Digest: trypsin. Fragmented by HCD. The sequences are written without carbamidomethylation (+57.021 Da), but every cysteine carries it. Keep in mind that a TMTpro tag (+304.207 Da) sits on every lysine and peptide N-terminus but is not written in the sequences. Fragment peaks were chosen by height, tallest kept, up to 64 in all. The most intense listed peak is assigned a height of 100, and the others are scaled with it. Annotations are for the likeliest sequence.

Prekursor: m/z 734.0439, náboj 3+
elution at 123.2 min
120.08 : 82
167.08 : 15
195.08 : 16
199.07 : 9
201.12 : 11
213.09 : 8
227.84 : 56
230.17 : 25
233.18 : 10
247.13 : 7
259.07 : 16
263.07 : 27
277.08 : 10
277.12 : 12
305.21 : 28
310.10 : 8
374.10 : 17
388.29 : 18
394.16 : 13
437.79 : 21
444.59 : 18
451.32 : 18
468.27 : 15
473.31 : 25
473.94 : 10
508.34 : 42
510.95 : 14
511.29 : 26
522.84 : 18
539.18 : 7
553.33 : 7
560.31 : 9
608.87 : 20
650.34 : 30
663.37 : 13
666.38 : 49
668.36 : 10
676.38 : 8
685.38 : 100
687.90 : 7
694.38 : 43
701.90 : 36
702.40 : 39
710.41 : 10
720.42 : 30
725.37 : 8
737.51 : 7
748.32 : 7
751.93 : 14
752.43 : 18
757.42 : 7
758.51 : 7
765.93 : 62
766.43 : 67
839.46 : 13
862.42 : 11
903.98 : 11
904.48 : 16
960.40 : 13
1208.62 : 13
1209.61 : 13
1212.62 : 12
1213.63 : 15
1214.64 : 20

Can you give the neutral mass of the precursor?
In daltons, 2199.110, from (m/z − 1.00728) × 3.

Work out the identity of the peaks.
120.08 (Imm-F), 247.13 (y2), 305.21 (whole tag), 394.16 (y3), 437.79 (b2++), 473.31 (b3++), 522.84 (b4++), 539.18 (internal FEM(ox)D), 608.87 (b6++), 666.38 (b7++), 701.90 (b8++), 702.40 (b8++ isotope), 737.51 (b1), 765.93 (b9++), 766.43 (b9++ isotope), 839.46 (b10++), 903.98 (b11++), 904.48 (b11++ isotope)

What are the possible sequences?
#1 KHAVGDDAQFEM(ox)DI | very high